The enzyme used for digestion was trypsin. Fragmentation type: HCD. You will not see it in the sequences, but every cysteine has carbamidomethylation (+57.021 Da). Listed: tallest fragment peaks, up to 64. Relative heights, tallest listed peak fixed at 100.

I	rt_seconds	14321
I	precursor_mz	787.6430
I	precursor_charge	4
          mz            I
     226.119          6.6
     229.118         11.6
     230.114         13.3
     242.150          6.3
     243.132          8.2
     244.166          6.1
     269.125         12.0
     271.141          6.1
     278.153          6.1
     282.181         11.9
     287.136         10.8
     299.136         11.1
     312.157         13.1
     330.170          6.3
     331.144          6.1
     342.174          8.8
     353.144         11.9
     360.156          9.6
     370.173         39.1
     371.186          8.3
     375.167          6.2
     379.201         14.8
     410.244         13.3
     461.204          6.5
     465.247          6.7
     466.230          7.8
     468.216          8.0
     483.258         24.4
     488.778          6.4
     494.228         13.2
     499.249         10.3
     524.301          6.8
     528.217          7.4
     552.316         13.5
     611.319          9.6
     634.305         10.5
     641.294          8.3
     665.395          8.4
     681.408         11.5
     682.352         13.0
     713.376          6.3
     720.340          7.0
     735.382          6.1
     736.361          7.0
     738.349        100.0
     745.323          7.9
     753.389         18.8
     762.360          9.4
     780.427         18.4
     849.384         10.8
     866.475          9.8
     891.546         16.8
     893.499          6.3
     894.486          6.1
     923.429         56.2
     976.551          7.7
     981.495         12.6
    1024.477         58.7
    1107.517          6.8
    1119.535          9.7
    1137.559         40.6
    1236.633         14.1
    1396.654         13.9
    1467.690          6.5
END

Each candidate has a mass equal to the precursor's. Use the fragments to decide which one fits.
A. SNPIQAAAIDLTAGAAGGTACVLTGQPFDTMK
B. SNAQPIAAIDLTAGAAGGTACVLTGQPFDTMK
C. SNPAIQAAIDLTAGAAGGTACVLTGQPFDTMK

Final answer: C, SNPAIQAAIDLTAGAAGGTACVLTGQPFDTMK. b and y ions matched: 17 for A, 16 for B and 19 for C.

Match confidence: secure, 99%
Fragment matches: 738.349 is y6+; 1024.477 is y9+; 923.429 is y8+; 1137.559 is y10+; 370.173 is b4+; 483.258 is b5+; 753.389 is b8+; 379.201 is y3+; 1236.633 is y11+; 1396.654 is y12+; 552.316 is internal PAIQAA; 230.114 is internal TAG; 494.228 is y4+; 682.352 is b7+; 981.495 is b10+; 269.125 is internal TGQ-H2O; 282.181 is internal PAI; 353.144 is b4-NH3+; 229.118 is internal ID; 299.136 is b3+; 287.136 is internal TGQ; 849.384 is y7-NH3+; 866.475 is b9+; 360.156 is internal PFD; 611.319 is b6+; 342.174 is a4+; 641.294 is y5+; 466.230 is b5-NH3+; 720.340 is y6-H2O+; 736.361 is b8-NH3+; 465.247 is b5-H2O+; 226.119 is internal QP; 461.204 is internal PFDT; 1467.690 is y13+; 242.150 is internal IQ; 331.144 is internal ACV; 735.382 is b8-H2O+; 278.153 is y2+; 271.141 is a3+